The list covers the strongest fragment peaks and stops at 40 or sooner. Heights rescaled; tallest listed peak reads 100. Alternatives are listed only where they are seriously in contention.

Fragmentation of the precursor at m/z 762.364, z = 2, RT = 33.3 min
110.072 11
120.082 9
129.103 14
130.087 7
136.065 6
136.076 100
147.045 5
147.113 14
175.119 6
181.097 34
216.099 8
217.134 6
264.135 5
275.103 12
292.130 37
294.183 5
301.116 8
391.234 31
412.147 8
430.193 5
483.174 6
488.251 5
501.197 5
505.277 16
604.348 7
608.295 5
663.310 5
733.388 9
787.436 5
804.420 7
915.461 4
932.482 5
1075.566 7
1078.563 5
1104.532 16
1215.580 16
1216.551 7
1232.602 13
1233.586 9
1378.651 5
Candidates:
* YQQGDQAEVNPFK 99%
Molecular formula: C67H98N18O23; Peptide ends: one end was not made by the enzyme; Order not shown by the fragments: Y1-Q2, G4-D5
Annotated peaks: immonium F 120.082; y1-H2O 129.103; y1-NH3 130.087; immonium Y 136.076; y1 147.113; a2 264.135; b2-NH3 275.103; b2 292.130; y2 294.183; int(QGD) 301.116; y3 391.234; y4-NH3 488.251; y4 505.277; y5 604.348; y6 733.388; y7 804.420; y8-NH3 915.461; y8 932.482; y10 1104.532; y11 1232.602

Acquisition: Digestion of the proteins employed trypsin. Fragmentation technique: HCD.